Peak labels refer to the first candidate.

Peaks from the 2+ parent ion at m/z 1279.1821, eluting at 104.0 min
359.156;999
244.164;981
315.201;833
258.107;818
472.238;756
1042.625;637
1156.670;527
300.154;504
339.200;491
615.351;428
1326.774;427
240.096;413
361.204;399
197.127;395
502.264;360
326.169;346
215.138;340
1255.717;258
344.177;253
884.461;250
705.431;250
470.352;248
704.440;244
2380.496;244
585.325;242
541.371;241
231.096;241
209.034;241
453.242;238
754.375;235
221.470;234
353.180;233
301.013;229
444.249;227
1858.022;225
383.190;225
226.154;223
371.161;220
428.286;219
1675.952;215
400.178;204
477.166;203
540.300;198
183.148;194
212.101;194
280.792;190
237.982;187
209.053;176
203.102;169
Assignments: y2 at 244.164, y3 at 315.201, y4 at 428.286, y5 at 541.371, y6 at 704.440, y9 at 1042.625, y10 at 1156.670, y11 at 1255.717, y12 at 1326.774, y17 at 1858.022, b2 at 215.138, b3 at 344.177, b4 at 472.238, b5 at 585.325, b8 at 884.461, y2-H2O at 226.154, b2-H2O at 197.127, b3-H2O at 326.169, TE-CO internal at 203.102, NP internal at 212.101, TE internal at 231.096, EQ-H2O internal at 240.096, EQ internal at 258.107, IDA internal at 300.154, PLQ internal at 339.200, TEQ internal at 359.156, NPLQ internal at 453.242, PLQY internal at 502.264, PLQYL internal at 615.351
Sequences that fit:
1. ITEQIDALDTMAVNPLQYLIAPK 0.99
PTMs: none | Theoretical neutral mass: 2556.3509 Da | Precursor error: -0.5 ppm | Share of listed intensity explained: 73% | Cleavages seen: 15 of 22 | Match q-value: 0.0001 | Taxon: Nitrospira moscoviensis | Observed mass: 2556.350 Da | Residues the ladder does not order: I1-T2, A7-L8, D9-M11, P15-Q17, P22-K23

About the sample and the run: Organism: Nitrospira moscoviensis. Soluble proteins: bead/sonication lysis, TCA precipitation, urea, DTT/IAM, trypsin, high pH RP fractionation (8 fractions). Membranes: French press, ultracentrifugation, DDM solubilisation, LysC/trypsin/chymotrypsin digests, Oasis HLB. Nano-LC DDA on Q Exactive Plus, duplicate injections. Recorded for this sample: run type: fraction series; strain: M-1; genome: NZ_CP011801.1; material: cells; medium: NOB mineral salts medium with nitrite; setting: membrane bioreactor, steady state; extract: soluble protein fraction, high pH reversed-phase fractionated; fraction: high pH fraction 7. The protease used was trypsin.